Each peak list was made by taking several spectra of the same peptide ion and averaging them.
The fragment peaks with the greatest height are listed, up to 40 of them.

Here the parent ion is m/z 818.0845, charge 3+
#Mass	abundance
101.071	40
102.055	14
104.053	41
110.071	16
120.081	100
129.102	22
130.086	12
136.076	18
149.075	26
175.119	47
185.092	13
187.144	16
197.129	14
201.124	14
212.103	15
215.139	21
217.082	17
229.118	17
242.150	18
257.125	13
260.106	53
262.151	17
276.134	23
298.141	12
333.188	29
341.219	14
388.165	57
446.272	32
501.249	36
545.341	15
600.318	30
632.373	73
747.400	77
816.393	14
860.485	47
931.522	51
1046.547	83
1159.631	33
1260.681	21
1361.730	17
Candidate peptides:
  MQQLVSEFQTTLDALDSVIASR, secure
Formula: C105H174N28O37S; Protein match: Flagellar assembly protein FliH (fliH, P31068); Protein positions: 98-119; Order not fixed by the main ion series: M1-Q2, S6-E7, F8-Q9
Ion assignments: imm Q (101.07) | imm E (102.06) | imm M (104.05) | imm F (120.08) | y1 (175.12) | internal-TL-CO (187.14) | internal-TL-H2O (197.13) | internal-LD-CO (201.12) | internal-TL (215.14) | internal-SE (217.08) | internal-LD (229.12) | internal-QL (242.15) | internal-QQ (257.13) | b2 (260.11) | y2 (262.15) | internal-FQ (276.13) | y3 (333.19) | internal-QLV (341.22) | b3 (388.17) | y4 (446.27) | b4 (501.25) | y5 (545.34) | b5 (600.32) | y6 (632.37) | y7 (747.40) | b7 (816.39) | y8 (860.49) | y9 (931.52) | y10 (1046.55) | y11 (1159.63) | y12 (1260.68) | y13 (1361.73)

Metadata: organism=Escherichia coli. Precursors were fragmented using HCD.